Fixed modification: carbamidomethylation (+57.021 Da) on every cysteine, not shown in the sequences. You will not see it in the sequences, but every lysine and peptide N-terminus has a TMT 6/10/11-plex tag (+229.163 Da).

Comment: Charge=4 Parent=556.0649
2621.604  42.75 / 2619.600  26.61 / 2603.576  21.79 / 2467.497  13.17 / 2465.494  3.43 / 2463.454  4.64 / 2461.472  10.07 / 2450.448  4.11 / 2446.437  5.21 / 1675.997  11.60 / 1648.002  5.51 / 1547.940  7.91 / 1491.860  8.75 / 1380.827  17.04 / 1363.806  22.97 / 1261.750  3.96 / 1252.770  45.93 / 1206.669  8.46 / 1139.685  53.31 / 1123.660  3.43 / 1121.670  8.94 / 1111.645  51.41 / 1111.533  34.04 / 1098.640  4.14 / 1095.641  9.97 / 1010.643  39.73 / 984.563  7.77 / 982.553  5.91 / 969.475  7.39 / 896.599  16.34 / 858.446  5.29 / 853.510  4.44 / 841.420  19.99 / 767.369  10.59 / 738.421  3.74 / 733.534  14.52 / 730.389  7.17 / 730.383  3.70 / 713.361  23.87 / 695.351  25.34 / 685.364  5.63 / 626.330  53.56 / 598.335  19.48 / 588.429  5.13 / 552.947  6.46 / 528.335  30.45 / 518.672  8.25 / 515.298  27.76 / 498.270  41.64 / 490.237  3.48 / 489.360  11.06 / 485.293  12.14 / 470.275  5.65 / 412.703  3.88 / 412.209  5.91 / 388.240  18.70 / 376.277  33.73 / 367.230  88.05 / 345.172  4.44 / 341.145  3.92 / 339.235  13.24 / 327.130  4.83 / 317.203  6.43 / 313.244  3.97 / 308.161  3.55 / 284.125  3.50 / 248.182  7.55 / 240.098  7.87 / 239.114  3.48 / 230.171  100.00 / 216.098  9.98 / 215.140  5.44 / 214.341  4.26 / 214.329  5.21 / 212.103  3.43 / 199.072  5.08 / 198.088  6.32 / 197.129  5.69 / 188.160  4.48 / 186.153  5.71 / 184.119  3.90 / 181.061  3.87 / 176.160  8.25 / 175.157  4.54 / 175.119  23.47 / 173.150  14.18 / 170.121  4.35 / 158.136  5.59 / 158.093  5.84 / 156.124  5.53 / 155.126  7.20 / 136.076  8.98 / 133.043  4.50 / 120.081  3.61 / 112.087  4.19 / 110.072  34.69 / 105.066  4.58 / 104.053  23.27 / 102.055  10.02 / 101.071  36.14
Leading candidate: HMQSQQLENYKK
ID confidence: high
Molecular formula: C89[13C]12H164N23[15N]3O27S
Calculated monoisotopic mass: 2220.2294 Da
Error: +0.5 ppm
Bonds covered: 11 of 11
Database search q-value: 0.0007
Observed mass: 2220.230 Da
Annotation: immonium Q 101.071, immonium E 102.055, immonium M 104.053, immonium H 110.072, immonium Y 136.076, b1++ 184.119, int(QS-H2O) 198.088, int(QS) 216.098, whole tag 230.171, a1 339.235, b1 367.230, y1 376.277, b5-H2O++ 412.209, b5-NH3++ 412.703, a2 470.275, b2 498.270, a3 598.335, b3 626.330, a4 685.364, b4-H2O 695.351, b4 713.361, y2 733.534, b5 841.420, y3 896.599, b6 969.475, y4 1010.643, y5-H2O 1121.670, y5 1139.685, y6 1252.770, y7-NH3 1363.806, y7 1380.827, y8-NH3 1491.860

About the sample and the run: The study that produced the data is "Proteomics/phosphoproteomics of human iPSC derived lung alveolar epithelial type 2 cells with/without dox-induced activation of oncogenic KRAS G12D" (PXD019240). The sample is from Homo sapiens. The sample: strain: iPSC line with NKX2-1 GFP and SFTPC tdTomato reporters; material: iPSC-derived alveolar epithelial type 2 cells; genotype: doxycycline-inducible KRAS G12D in AAVS1; extract: whole proteome; tmt mix: doxycycline vs vehicle. The sample was digested using trypsin. Data were collected on Q Exactive HF-X. Fragment m/z values are singly charged equivalents where a charge could be assigned, and as recorded otherwise.